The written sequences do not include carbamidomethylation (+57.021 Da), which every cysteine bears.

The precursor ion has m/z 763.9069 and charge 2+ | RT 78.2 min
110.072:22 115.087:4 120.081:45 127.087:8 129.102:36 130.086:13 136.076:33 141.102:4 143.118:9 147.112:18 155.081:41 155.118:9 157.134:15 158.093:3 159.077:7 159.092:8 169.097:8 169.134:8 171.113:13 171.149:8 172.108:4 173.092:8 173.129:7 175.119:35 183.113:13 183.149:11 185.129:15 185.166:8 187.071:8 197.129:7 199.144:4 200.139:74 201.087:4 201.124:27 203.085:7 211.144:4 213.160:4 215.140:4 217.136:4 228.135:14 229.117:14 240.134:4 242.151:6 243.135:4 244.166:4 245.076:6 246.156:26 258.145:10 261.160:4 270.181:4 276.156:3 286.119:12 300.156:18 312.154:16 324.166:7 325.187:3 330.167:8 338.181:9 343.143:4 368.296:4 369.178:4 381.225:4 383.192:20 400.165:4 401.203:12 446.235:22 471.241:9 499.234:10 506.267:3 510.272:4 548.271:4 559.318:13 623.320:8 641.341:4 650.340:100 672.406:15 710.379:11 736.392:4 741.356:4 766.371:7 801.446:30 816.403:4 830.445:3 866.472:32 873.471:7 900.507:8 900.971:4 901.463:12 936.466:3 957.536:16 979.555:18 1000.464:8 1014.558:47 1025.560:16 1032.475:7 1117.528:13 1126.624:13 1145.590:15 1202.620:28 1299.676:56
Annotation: 175.119 -> y1 +R | 246.156 -> y2 +A | 446.235 -> y4 +AE | 559.318 -> y5 +I | 672.406 -> y6 +L | 801.446 -> y7 +E | 900.507 -> y8 +V | 957.536 -> y9 +G | 1014.558 -> y10 +G | 1145.590 -> y11 +M | 1202.620 -> y12 +G | 1299.676 -> y13 +P | 650.340 -> y13^2 | 228.135 -> b2 +NL | 325.187 -> b3 +P | 158.093 -> y1-17 | 641.341 -> y13-18^2 | 200.139 -> a2 | 286.119 -> int(PGM) | 343.143 -> int(PGMG) | 400.165 -> int(PGMGG) | 499.234 -> int(PGMGGV)
Leading candidate: NLPGMGGVELIAEAR
Posterior probability: 99%
Mass error: +4.6 ppm; Share of listed intensity explained: 40%; Neutral mass: 1525.799 Da; Residues the ladder does not order: N1-L2, A12-E13

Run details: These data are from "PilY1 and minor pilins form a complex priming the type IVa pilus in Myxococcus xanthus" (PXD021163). Taxonomy: Myxococcus xanthus DK 1622. Sample details: strain: DK1622 derivative. Digestion of the proteins employed trypsin. Spectrometer: Q Exactive.